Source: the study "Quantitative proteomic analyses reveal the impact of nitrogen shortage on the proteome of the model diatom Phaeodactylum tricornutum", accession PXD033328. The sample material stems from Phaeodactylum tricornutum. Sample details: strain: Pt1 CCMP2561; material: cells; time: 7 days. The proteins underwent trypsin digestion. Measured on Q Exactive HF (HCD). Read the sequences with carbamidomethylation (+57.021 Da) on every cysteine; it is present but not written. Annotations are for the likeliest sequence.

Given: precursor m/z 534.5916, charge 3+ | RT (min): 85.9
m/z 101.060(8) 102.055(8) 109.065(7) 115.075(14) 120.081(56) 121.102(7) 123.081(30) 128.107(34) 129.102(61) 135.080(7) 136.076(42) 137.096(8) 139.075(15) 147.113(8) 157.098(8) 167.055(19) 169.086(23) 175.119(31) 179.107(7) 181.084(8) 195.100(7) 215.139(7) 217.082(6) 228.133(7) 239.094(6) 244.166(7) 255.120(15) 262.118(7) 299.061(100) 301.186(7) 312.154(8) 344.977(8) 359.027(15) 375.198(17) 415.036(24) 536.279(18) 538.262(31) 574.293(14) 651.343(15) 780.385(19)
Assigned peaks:
  175.119 y1
  375.198 y3
  538.262 y4
  651.343 y5
  780.385 y6
  262.118 b2
  228.133 int GAV
  102.055 imm. E
  120.081 imm. F
  136.076 imm. Y
Peptide: FNFADGAVELYAER
Estimated confidence: fairly confident
Close rivals: nothing close
Modified residues: none | Molecular formula: C73H104N18O23 | Error: +0.5 ppm | Intensity explained: 31% | Backbone bonds with an ion: 6 of 13 | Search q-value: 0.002 | From protein: 40S ribosomal protein S3 (PTTT1_LOCUS48899, A0A8J9X6S6) | Position in protein: 73-86 | Organism: Phaeodactylum tricornutum | Observed mass: 1600.753 Da